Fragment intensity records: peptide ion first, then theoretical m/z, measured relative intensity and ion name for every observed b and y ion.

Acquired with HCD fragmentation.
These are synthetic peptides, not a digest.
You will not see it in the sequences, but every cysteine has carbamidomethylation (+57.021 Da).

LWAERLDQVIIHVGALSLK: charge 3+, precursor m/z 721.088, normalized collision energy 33
824.499:100 (y8+),
588.372:98 (y6+),
687.440:86 (y7+),
1111.589:82 (b9+),
147.113:74 (y1+),
937.583:72 (y9+),
1012.521:60 (b8+),
260.197:59 (y2+),
412.753:56 (y8++),
556.298:56 (b9++),
1224.674:54 (b10+),
1337.758:48 (b11+),
851.475:48 (b15++),
931.547:46 (y17++),
737.912:46 (b12++),
506.764:42 (b8++),
884.462:36 (b7+),
787.446:31 (b13++),
815.957:25 (b14++),
300.171:25 (b2+),
951.533:22 (b17++),
469.295:22 (y9++),
908.017:21 (b16++),
525.837:17 (y10++),
1050.667:16 (y10+),
1024.586:16 (y18++),
347.229:15 (y3+),
460.313:6 (y4+),
612.840:6 (b10++),
831.507:5 (y15++),
531.350:4 (y5+)

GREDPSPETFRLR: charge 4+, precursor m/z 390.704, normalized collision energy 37
458.199:100 (b4+),
459.761:72 (y7++),
346.714:21 (y5++),
175.119:21 (y1+),
411.235:16 (y6++),
555.252:13 (b5+),
343.172:11 (b3+),
214.130:10 (b2+),
288.203:7 (y2+),
278.130:6 (b5++),
692.420:5 (y5+),
503.277:4 (y8++),
229.603:4 (b4++),
821.463:4 (y6+),
321.646:3 (b6++),
642.284:2 (b6+),
296.190:2 (y4++),
306.843:2 (y7+++),
591.373:2 (y4+),
368.205:1 (y9+++),
444.304:1 (y3+),
551.804:1 (y9++),
172.090:1 (b3++)

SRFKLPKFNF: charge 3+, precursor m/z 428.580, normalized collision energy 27
652.345:100 (y5+),
316.698:100 (b5++),
519.304:90 (b4+),
559.827:61 (b9++),
166.086:50 (y1+),
632.388:30 (b5+),
326.676:28 (y5++),
502.806:25 (b8++),
429.271:14 (b7++),
244.140:10 (b2+),
391.209:9 (b3+),
260.156:9 (b4++),
555.293:8 (y4+),
365.224:6 (b6++),
427.198:5 (y3+),
765.429:5 (y6+),
383.218:3 (y6++),
280.129:3 (y2+),
857.536:3 (b7+),
893.524:2 (y7+),
729.441:1 (b6+)

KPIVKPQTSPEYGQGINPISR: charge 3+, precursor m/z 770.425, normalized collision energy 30
756.436:100 (y7+),
472.288:91 (y4+),
941.516:73 (y9+),
1330.675:65 (y12+),
586.331:54 (y5+),
1091.087:51 (y20++),
1104.580:49 (y10+),
438.307:46 (b4+),
979.594:45 (b9+),
884.495:36 (y8+),
699.415:32 (y6+),
777.420:24 (b14++),
175.119:23 (y1+),
226.155:22 (b2+),
262.151:19 (y2+),
490.300:19 (b9++),
1233.622:19 (y11+),
805.930:18 (b15++),
684.880:18 (b12++),
339.239:18 (b3+),
936.484:16 (y17++),
713.390:16 (b13++),
442.751:11 (y8++)

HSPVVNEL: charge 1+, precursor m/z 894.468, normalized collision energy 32
225.098:100 (b2+),
670.377:63 (y6+),
421.219:43 (b4+),
520.288:25 (b5+),
763.373:18 (b7+),
634.331:12 (b6+),
375.187:9 (y3+),
757.409:8 (y7+),
261.145:7 (y2+),
322.151:4 (b3+),
573.324:1 (y5+)

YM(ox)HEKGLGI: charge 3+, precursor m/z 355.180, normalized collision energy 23
466.718:100 (b8++),
450.734:35 (y8++),
132.102:31 (y1+),
189.123:21 (y2+),
762.324:20 (b6+),
438.208:13 (b7++),
381.666:11 (b6++),
311.106:8 (b2+),
616.366:6 (y6+),
577.208:5 (b4+),
377.216:5 (y7++),
448.165:5 (b3+),
224.586:5 (b3++),
705.302:3 (b5+),
353.155:3 (b5++)